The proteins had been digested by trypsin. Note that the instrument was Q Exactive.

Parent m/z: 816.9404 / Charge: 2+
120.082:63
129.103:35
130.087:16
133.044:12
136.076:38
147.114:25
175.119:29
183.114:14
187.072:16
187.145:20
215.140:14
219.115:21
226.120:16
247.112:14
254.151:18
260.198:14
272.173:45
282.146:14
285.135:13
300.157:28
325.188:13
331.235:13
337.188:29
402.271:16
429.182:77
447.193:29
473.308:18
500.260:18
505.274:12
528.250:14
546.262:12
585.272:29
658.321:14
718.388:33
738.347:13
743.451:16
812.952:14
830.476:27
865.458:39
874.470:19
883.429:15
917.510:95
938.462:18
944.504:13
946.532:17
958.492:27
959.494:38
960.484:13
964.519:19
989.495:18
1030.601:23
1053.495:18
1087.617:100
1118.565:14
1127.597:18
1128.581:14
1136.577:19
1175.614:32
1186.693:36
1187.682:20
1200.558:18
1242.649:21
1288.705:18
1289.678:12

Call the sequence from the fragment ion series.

Precursor: m/z 816.9404; charge: 2+; neutral mass: 1631.866 Da.

y ions read from the C-terminal end; the starting point is water plus a proton (19.018):
y1 147.114: +128.096 = K
y2 260.198: +113.084 = L/I
y3 331.235: +71.037 = A
y4 402.271: +71.036 = A
y5 473.308: +71.037 = A
y 743.451: +270.143 = possibly N + R
y 830.476: +87.025 = S
y 917.510: +87.034 = S
y 1030.601: +113.091 = L/I
y 1087.617: +57.016 = G
y 1186.693: +99.076 = V
Mass difference, last y ion to MH+: 446.18 = residues left unassigned

b ions in order from the N-terminus, measured from a proton (1.007):
b 187.072: +186.065 = possibly W, or A + D, or E + G
b 300.157: +113.085 = L/I
b 447.193: +147.036 = M(+15.99)
b 546.262: +99.069 = V

Sequence with mass gaps: <186.065>LM[Oxidation]VGLSS<270.143>AAALK. L = Leu or Ile.

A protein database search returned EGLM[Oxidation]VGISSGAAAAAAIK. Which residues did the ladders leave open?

Gap 186.065 -> EG (186.064)
Gap 270.143 -> GAAA (270.133)
The peptide's calculated mass is 1631.855 Da.

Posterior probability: 99%
Matched peaks:
* 129.103 = y1-H2O
* 130.087 = y1-NH3
* 147.114 = y1
* 187.072 = b2
* 260.198 = y2
* 282.146 = b3-H2O
* 300.157 = b3
* 331.235 = y3
* 402.271 = y4
* 429.182 = b4-H2O
* 447.193 = b4
* 473.308 = y5
* 528.250 = b5-H2O
* 546.262 = b5
* 585.272 = b6-H2O
* 743.451 = y9
* 830.476 = y10
* 917.510 = y11
* 1030.601 = y12
* 1087.617 = y13
* 1186.693 = y14